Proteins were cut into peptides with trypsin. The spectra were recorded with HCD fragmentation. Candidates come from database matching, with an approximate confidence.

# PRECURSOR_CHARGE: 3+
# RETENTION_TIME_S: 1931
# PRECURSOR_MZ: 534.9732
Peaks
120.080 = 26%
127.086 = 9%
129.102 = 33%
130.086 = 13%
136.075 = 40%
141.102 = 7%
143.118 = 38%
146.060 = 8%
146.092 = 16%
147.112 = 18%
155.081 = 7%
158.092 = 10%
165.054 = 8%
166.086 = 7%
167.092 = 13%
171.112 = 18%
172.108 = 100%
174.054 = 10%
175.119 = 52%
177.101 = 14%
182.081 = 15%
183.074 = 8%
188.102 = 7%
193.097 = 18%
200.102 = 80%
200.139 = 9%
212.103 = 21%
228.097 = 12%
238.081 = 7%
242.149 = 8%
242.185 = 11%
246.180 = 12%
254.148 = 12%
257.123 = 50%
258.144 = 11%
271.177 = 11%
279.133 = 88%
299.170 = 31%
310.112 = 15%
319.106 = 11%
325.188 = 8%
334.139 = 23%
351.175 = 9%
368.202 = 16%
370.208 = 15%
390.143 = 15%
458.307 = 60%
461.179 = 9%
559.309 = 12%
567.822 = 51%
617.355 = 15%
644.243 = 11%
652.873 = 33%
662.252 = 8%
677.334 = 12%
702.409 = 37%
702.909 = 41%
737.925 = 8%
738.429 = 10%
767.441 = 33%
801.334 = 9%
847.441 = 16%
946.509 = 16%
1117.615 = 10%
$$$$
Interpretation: (+57.02)-AAVAVPNRPPDAVLR
Confidence: moderate
Other candidates: none
Precursor neutral mass: 1601.898 Da
Ions assigned: {"172.108": "a2", "200.102": "b2", "458.307": "y4", "175.119": "y1", "567.822": "y10^2", "702.909": "y13^2 isotope", "143.118": "internal AV-CO", "702.409": "y13^2", "767.441": "y7", "652.873": "y12^2", "299.170": "b3", "212.103": "internal PN", "171.112": "internal AV", "368.202": "internal PNR", "370.208": "b4", "617.355": "y11^2", "559.309": "y10-NH3^2", "677.334": "internal PNRPPD", "271.177": "a3", "158.092": "y1-NH3", "738.429": "y14^2 isotope", "1117.615": "y10-NH3", "737.925": "y14^2", "242.149": "internal AVA"}